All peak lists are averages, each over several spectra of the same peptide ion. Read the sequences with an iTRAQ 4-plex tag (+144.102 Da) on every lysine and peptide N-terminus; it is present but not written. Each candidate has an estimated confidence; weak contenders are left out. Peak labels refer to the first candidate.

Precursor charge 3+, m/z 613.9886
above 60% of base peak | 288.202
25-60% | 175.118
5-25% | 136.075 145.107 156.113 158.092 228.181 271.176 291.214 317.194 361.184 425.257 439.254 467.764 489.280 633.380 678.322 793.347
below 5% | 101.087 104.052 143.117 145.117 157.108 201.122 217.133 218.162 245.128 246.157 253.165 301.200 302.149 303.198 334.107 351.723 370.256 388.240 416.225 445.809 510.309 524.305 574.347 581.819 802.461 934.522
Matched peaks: y1 +R 175.118 | y2 +L 288.202 | y6 678.322 | y7 +N(deam) 793.347 | b1 +T 246.157 | b2 +D 361.184 | b3 +K 633.380 | b3^2 317.194 | b5^2 +PF 439.254 | b6 +G 934.522 | b6^2 467.764 | b7^2 +I 524.305 | b8^2 +N(deam) 581.819 | y1-H2O 157.108 | y1-NH3 158.092 | y2-NH3 271.176 | y5-H2O^2 302.149 | a1 218.162 | PF-CO internal 217.133 | PF internal 245.128 | SMD internal 334.107 | KP internal 370.256 | KPFG internal 574.347 | imm M 104.052 | tag ion 145.107
Top candidate: TDKPFGIN(deam)GSMDLR, probability 99%
Formula: C74[13C]6H130N20[15N]2O25S | Explained intensity: 75% | Protein match: Photosystem II 10 kDa polypeptide, chloroplastic (PSBR, P27202) | Protein positions: 49-62 | Order taken from the database: P4-F5, G9-D12

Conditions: The sample derives from Arabidopsis thaliana. Fragmentation method: HCD.